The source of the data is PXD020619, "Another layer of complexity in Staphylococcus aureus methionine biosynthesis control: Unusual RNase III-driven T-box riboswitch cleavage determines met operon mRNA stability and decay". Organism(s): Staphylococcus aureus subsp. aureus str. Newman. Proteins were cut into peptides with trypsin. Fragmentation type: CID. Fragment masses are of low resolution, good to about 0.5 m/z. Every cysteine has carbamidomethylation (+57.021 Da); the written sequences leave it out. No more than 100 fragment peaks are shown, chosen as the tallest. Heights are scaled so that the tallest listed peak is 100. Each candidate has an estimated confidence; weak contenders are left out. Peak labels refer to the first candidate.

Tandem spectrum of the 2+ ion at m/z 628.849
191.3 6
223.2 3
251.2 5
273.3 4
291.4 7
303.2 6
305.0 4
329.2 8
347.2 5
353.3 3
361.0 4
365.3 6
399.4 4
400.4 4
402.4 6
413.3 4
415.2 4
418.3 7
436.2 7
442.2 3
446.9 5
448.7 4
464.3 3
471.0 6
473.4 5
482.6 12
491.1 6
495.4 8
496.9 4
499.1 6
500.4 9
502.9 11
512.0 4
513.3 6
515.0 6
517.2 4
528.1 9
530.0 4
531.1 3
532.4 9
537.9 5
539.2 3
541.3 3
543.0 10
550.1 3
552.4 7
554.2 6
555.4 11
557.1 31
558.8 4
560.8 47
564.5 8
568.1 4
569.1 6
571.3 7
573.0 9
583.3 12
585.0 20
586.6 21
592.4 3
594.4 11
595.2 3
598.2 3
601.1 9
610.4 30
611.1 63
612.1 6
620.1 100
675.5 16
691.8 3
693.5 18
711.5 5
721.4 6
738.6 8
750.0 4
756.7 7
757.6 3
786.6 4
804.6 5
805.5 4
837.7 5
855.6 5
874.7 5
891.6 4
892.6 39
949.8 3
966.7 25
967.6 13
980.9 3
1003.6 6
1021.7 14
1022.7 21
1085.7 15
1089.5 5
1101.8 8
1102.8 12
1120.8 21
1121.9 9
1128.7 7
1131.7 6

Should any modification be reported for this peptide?
Yes, a heavy SILAC label on K1, a heavy SILAC label on K10 and a heavy SILAC label on K11.

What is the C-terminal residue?
K = lysine.

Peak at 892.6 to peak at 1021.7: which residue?
The interval measures 129.1 and matches glutamate (E), residue mass 129.0.

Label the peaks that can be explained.
y2 +K[+8.0142]K[+8.0142] (291.4) | y8 (892.6) | y9 +E (1021.7) | y10 +V (1120.8) | y10(2+) (560.8) | b3 +K[+8.0142]VE (365.3) | b8 (837.7) | b9 +E (966.7) | b10 +K[+8.0142] (1102.8) | y8-H2O (874.7) | y9-H2O (1003.6) | b4-H2O (418.3) | b10-NH3 (1085.7) | y5 or b5 (564.5) | b6-H2O or y6-H2O (675.5) | y6 or b6 (693.5) | prec-H2O(2+) (620.1) | b9 iso1 (967.6) | y10 iso1 (1121.9)

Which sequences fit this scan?
K[+8.0142]VEAQEGSEK[+8.0142]K[+8.0142]
Confidence: confident